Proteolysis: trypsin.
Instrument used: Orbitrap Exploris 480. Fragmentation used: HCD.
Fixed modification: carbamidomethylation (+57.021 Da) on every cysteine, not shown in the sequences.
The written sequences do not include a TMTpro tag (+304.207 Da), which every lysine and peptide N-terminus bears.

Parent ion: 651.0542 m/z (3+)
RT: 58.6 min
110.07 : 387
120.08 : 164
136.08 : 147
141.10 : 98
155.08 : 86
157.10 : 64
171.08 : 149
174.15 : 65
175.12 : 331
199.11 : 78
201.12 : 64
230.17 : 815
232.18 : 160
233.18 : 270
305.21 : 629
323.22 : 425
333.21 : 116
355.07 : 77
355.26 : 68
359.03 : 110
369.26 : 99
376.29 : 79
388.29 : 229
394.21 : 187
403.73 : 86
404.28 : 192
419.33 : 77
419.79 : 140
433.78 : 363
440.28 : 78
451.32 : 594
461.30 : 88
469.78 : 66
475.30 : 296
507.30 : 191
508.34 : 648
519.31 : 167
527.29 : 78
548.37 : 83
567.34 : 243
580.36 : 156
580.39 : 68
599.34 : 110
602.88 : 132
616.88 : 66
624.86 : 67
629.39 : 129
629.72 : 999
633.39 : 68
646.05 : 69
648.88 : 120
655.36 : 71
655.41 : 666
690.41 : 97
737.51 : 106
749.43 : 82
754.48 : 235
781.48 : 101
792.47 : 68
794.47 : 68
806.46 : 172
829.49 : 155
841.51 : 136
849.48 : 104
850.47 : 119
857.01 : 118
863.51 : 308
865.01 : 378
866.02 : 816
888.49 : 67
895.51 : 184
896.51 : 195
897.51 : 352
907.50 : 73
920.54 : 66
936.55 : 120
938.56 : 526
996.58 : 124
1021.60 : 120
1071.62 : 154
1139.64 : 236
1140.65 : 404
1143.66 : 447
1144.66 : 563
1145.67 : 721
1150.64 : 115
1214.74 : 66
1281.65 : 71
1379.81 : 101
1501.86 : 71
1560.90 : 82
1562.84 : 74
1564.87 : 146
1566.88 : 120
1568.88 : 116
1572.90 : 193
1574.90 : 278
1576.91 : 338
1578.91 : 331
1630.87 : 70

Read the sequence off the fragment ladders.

Neutral mass 1950.141 Da (precursor m/z 651.0542, 3+).

Reading the y ions from the C-terminus, with water plus a proton (19.018) as the start:
y1 451.32: +432.30 = K(+304.21)
y2 508.34: +57.02 = G
y3 655.41: +147.07 = F
y4 754.48: +99.07 = V
y5 841.51: +87.03 = S
y6 938.56: +97.05 = P
Delta mass, final y ion to intact peptide (MH+): 1012.59 = a gap of unknown composition

Sequence with mass gaps: (1012.59 Da)PSVFGK.

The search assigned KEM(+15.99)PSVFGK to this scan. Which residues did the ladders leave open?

1012.59 = (+304.21)-K(+304.21)EM(+15.99) (calculated 1012.587)
Peptide mass: 1950.143 Da (calculated).

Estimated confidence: firm, 99%
What each peak is: 451.32 (y1+), 508.34 (y2+), 655.41 (y3+), 754.48 (y4+), 841.51 (y5+), 938.56 (y6+), 469.78 (y6++), 737.51 (b1+), 369.26 (b1++), 433.78 (b2++), 507.30 (b3++), 599.34 (b5++), 648.88 (b6++), 920.54 (y6-H2O+), 1021.60 (y7-CH4SO+), 1150.64 (y8-CH4SO+), 1379.81 (b7-CH4SO+), 629.72 (p-CH4SO+++), 120.08 (immonium F), 305.21 (cleaved tag)